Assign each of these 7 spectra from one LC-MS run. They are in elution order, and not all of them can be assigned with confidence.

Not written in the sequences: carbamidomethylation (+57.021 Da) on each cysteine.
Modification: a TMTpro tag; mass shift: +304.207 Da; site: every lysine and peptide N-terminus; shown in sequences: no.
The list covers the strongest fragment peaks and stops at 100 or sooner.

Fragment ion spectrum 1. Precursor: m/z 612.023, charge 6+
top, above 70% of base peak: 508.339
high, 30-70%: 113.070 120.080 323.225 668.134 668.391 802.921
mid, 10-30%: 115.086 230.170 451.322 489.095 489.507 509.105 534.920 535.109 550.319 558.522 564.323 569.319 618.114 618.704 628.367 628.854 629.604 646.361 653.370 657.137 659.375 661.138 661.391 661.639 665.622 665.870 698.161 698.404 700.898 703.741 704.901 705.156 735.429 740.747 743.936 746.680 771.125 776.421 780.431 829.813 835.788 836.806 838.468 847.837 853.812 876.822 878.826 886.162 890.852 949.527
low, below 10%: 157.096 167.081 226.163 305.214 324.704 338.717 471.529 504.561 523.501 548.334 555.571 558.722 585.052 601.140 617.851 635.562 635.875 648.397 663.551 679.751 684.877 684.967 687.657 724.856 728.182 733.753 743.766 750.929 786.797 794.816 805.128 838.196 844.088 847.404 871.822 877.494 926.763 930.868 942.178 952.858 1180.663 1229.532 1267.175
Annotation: nothing assigned
Candidate: no reliable match

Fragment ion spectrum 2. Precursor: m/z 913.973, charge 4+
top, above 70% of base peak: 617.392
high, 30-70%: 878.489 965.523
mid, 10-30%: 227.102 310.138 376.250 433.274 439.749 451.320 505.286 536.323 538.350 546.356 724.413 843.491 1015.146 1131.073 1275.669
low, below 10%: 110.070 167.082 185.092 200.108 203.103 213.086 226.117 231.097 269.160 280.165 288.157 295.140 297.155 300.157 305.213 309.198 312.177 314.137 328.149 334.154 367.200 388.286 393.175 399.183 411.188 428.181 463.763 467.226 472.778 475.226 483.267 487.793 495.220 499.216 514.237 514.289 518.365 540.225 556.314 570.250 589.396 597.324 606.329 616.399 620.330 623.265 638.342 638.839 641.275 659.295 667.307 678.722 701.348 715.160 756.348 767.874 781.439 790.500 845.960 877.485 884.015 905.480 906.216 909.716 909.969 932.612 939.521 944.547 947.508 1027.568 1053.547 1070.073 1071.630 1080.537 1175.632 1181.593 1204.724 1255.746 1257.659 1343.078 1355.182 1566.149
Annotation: 451.320 y1 +K | 538.350 y2 +S | 724.413 y4 +GE | 781.439 y5 +G | 878.489 y6 +P | 439.749 y6^2 | 965.523 y7 +S | 483.267 y7^2 | 1355.182 y25^2 | 376.250 b1 +A | 433.274 b2 +G | 546.356 b3 +L | 617.392 b4 +A | 843.491 b6 +PE | 944.547 b7 +T | 1275.669 b10 +TET | 947.508 y7-H2O | 1027.568 b8-H2O | 1257.659 b10-H2O | 518.365 a3 | 589.396 a4 | 909.716 prec-NH3^4 | 167.082 internal SP-H2O | 185.092 internal SP | 203.103 internal TT | 213.086 internal ET-H2O | 226.117 internal PAG | 227.102 internal PE | 231.097 internal ET | 288.157 internal SLS | 297.155 internal PAGA | 310.138 internal PET-H2O | 328.149 internal PET | 428.181 internal PGGES | 305.213 tag ion | 909.969 prec-NH3^4 13C
Candidate: AGLAPETTETPAGASETAQATDLSLSPGGESK
Conf.: high
Modified residues: only the fixed ones
Theoretical neutral mass: 3651.8612 Da
Cleavages seen: 13 of 31

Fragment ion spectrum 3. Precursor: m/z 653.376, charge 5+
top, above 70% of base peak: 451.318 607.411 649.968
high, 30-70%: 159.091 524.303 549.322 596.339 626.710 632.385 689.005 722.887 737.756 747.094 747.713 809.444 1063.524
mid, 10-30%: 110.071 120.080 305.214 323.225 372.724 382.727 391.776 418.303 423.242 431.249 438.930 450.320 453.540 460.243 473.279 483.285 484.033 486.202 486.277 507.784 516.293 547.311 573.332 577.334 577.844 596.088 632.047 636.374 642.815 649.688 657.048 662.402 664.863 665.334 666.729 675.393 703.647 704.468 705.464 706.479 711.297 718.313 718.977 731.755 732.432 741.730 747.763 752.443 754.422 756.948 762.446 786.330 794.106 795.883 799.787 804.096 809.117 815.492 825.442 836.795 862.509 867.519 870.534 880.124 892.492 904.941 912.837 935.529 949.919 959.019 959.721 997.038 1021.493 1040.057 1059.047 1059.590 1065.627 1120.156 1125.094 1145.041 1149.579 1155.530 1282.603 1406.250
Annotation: nothing assigned
Candidate: no reliable match

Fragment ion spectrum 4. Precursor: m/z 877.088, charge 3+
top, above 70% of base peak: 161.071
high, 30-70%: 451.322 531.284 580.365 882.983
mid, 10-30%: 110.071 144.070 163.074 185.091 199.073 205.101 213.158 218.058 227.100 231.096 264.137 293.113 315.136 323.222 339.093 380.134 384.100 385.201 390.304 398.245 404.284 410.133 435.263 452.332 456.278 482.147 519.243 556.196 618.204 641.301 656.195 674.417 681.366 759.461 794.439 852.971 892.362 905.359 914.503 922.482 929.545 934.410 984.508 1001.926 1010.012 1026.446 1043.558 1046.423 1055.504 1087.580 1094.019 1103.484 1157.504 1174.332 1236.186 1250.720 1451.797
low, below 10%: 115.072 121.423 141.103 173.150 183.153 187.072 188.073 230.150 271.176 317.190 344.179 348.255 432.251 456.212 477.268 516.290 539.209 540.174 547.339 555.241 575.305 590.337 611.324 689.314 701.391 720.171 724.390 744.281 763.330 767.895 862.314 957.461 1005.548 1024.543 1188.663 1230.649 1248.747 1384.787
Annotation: nothing assigned
Candidate: none found

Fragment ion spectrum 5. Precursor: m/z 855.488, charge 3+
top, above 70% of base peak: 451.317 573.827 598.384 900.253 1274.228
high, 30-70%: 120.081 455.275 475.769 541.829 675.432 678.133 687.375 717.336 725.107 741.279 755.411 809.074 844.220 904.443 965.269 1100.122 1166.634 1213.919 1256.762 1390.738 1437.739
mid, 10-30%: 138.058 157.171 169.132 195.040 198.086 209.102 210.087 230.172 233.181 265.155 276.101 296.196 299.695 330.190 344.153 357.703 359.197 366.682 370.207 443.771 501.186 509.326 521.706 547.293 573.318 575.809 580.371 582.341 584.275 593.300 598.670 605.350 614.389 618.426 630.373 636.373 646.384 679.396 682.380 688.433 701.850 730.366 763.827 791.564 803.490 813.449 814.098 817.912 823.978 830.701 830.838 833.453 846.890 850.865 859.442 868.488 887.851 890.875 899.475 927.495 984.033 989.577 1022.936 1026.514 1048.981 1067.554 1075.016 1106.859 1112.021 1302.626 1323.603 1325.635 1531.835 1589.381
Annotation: 451.317 y1 +K | 598.384 y2 +F | 299.695 y2^2 | 687.375 y15^3 | 675.432 b4 | 803.490 b5 +Q | 580.371 y2-H2O | 120.081 immonium F
Candidate: SLGLQM[Oxidation]PVVVQSMYIFK
Conf.: high
Modified residues: oxidation on M6
Theoretical neutral mass: 2563.4403 Da
Cleavages seen: 5 of 16

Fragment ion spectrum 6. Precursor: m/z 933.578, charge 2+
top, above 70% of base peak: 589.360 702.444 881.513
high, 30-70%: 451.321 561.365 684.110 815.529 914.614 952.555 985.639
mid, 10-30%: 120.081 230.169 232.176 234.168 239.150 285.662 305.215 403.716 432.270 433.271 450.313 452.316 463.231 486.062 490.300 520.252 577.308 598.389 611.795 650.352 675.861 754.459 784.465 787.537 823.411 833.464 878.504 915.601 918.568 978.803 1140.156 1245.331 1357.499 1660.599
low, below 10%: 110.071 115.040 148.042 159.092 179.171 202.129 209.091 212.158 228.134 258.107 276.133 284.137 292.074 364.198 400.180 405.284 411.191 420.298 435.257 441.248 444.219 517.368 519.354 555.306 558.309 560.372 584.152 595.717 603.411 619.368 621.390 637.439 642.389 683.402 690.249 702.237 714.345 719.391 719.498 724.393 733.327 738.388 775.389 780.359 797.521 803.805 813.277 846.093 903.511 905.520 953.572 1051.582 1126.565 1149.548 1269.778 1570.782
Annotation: 451.321 y1 +K | 598.389 y2 +F | 784.465 y3 +W | 881.513 y4 +P | 952.555 y5 +A | 433.271 b1 +Q | 490.300 b2 +G | 589.360 b3 +V | 702.444 b4 +L | 815.529 b5 +L | 914.614 b6 +V | 985.639 b7 +A | 797.521 b5-H2O | 405.284 a1 | 561.365 a3 | 787.537 a5 | 284.137 internal PW | 120.081 immonium F | 159.092 immonium W | 305.215 tag ion
Candidate: QGVLLVAPWFK
Conf.: very high
Modified residues: only the fixed ones
Theoretical neutral mass: 1865.1424 Da
Cleavages seen: 10 of 10

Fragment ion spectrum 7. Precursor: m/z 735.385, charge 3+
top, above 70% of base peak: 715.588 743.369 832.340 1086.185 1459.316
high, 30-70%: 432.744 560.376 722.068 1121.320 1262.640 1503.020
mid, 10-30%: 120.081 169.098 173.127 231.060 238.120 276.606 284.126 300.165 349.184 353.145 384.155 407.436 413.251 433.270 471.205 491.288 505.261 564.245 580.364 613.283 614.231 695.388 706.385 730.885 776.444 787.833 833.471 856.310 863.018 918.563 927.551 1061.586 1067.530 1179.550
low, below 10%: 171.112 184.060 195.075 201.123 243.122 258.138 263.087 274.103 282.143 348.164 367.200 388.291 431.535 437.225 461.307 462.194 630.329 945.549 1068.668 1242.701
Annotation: nothing assigned
Candidate: unidentified

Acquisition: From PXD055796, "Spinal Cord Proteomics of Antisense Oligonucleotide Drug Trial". The sample comes from Homo sapiens. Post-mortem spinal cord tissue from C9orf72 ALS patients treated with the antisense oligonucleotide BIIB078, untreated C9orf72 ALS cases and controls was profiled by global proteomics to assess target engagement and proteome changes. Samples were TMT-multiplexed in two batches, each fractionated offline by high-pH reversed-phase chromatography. Experimental condition: run type: fraction series; material: spinal cord tissue; extract: high-pH reversed-phase peptide fraction; fraction: 56. Peptides were generated by digestion with trypsin. Note that the data were acquired on Orbitrap Astral with HCD fragmentation.